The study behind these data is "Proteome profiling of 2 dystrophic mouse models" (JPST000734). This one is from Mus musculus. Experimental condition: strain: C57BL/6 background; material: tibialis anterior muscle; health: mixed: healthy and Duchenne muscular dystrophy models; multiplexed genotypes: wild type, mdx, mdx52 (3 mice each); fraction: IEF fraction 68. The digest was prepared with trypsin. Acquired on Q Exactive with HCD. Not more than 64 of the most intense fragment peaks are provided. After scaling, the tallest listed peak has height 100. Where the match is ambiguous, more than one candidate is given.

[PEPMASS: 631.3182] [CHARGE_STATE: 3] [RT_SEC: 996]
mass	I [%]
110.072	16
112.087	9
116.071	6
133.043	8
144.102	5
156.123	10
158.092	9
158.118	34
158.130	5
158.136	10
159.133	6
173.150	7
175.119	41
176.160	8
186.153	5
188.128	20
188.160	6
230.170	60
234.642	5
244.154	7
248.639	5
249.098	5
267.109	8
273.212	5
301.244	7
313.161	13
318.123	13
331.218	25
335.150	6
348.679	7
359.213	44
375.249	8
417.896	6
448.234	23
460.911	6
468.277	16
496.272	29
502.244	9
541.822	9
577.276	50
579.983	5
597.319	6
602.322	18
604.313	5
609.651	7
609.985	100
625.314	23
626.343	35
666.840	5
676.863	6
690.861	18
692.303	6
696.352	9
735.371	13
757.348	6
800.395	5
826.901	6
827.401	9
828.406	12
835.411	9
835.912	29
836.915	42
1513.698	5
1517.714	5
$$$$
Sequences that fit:
1. [+229.1629]-EHEAM[+15.9949]K[+229.1629]DELC[+57.0215]R (prob. 0.99)
Theoretical neutral mass: 1890.9334 Da | Bonds covered: 9 of 10 | Order not shown by the fragments: M5-K6
Assigned peaks: {"175.119": "y1", "335.150": "y2", "448.234": "y3", "577.276": "y4", "692.303": "y5", "359.213": "b1", "496.272": "b2", "248.639": "b2(2+)", "625.314": "b3", "313.161": "b3(2+)", "696.352": "b4", "348.679": "b4(2+)", "158.092": "y1-NH3", "318.123": "y2-NH3", "331.218": "a1", "468.277": "a2", "597.319": "a3", "609.985": "prec-CH4SO(3+)", "110.072": "Imm-H", "112.087": "Imm-R-NH3", "133.043": "Imm-C(cam)", "230.170": "intact tag"}